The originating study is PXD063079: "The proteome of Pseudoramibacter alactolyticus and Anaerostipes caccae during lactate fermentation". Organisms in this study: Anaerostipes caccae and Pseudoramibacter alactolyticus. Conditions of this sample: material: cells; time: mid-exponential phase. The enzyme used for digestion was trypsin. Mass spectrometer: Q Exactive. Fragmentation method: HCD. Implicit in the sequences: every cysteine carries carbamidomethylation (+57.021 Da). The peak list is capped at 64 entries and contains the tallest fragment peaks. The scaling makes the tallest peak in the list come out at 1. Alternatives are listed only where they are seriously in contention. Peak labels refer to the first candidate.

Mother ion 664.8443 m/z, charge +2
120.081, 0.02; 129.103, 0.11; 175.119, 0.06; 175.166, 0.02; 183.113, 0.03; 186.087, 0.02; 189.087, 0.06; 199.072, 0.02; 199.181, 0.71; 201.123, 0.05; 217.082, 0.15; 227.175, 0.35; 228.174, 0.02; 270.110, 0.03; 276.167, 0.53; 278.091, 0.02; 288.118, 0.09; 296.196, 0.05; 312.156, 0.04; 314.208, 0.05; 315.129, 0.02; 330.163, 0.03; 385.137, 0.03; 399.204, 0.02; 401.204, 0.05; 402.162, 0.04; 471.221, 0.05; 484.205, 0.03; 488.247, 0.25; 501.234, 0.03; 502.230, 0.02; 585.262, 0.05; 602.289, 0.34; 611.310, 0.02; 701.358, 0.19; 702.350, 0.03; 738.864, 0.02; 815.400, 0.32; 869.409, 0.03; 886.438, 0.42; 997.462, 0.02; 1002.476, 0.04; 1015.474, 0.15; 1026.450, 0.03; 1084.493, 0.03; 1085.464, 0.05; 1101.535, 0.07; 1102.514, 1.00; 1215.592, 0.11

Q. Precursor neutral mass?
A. 1327.674 Da, calculated as (m/z − 1.00728) × 2.

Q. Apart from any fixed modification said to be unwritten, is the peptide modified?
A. No, nothing to report.

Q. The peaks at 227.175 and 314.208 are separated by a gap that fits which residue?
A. Gap of 87.033 observed, consistent with residue mass 87.032 for serine (S).

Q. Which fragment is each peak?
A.
175.12 y1 +R
276.17 y2 +T
488.25 y4 +PD
602.29 y5 +N
701.36 y6 +V
815.40 y7 +N
886.44 y8 +A
1015.47 y9 +E
1102.51 y10 +S
1215.59 y11 +L
227.18 b2 +IL
314.21 b3 +S
471.22 y4-17
585.26 y5-17
869.41 y8-17
997.46 y9-18
1084.49 y10-18
296.20 b3-18
611.31 b6-17
199.18 a2
183.11 LS-18 internal
186.09 AN internal
189.09 SE-28 internal
199.07 SE-18 internal
201.12 LS internal
217.08 SE internal
270.11 SEA-18 internal
288.12 SEA internal
312.16 LSE-18 internal
315.13 EAN internal
330.16 LSE internal
401.20 LSEA internal
402.16 SEAN internal

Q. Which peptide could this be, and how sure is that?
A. ILSEANVNPDTR - 99%